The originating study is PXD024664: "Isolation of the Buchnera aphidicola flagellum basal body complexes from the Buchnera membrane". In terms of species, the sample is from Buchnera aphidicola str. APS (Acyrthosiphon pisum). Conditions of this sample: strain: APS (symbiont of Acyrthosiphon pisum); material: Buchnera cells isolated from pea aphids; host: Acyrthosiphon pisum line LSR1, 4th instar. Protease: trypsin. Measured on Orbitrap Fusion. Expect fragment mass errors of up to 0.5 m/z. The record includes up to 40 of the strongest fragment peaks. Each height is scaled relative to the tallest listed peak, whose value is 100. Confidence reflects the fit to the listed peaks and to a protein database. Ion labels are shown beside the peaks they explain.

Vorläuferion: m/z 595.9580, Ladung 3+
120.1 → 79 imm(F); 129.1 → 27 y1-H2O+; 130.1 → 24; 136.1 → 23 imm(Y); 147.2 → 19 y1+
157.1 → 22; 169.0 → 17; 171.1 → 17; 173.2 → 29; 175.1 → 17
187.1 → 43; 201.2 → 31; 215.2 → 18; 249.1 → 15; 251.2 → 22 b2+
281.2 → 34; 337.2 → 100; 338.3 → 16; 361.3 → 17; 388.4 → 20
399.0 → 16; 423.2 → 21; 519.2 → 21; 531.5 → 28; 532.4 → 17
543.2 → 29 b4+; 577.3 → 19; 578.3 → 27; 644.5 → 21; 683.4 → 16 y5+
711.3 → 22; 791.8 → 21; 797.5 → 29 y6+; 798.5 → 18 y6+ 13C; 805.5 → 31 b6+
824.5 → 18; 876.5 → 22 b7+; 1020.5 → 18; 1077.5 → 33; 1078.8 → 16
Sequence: HIEYFDALNFNQFK
Confidence: 99%
PTMs: none | Elemental formula: C85H116N20O23 | Calculated mass: 1784.8522 Da | Precursor mass error: -0.0 ppm | Share of listed intensity explained: 30% | Cleavages seen: 7 of 13 | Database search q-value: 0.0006 | Protein match: 4-hydroxy-3-methylbut-2-en-1-yl diphosphate synthase (flavodoxin) (ispG, P57374) | Protein positions: 165-178 | Precursor neutral mass: 1784.852 Da | Order not shown by the fragments: H1-I2, E3-Y4, F5-D6, F10-F13